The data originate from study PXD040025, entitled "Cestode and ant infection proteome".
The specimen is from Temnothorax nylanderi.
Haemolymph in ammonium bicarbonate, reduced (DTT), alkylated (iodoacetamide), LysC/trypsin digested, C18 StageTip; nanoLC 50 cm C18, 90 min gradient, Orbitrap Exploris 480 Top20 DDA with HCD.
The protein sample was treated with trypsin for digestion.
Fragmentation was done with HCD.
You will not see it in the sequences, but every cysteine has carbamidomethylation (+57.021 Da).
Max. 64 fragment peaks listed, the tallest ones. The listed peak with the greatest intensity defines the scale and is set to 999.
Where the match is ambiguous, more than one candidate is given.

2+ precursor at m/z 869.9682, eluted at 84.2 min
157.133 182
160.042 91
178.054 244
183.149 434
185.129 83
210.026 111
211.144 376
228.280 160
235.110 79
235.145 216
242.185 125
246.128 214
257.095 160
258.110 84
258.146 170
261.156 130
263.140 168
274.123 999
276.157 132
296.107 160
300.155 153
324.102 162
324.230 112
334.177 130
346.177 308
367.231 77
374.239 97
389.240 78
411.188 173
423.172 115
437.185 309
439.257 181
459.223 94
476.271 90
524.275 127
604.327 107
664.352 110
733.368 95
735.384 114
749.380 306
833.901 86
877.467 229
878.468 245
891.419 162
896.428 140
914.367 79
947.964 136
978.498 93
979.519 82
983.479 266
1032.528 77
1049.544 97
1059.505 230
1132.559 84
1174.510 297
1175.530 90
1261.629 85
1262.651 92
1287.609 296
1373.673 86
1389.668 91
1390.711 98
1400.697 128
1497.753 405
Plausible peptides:
1. LKPLLDYYETELNK, very strong, 99%
Chemical formula: C81H127N17O25 | Bonds covered: 10 of 13 | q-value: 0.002 | Precursor neutral mass: 1737.922 Da | Stretches of unproven order: L1-K2, T10-E11, N13-K14
Peak identities: 242.185 = b2; 261.156 = y2; 324.230 = internal PLL; 374.239 = y3; 439.257 = internal PLLD; 604.327 = y5; 733.368 = y6; 749.380 = y12++; 896.428 = y7; 1059.505 = y8; 1174.510 = y9; 1287.609 = y10; 1400.697 = y11; 1497.753 = y12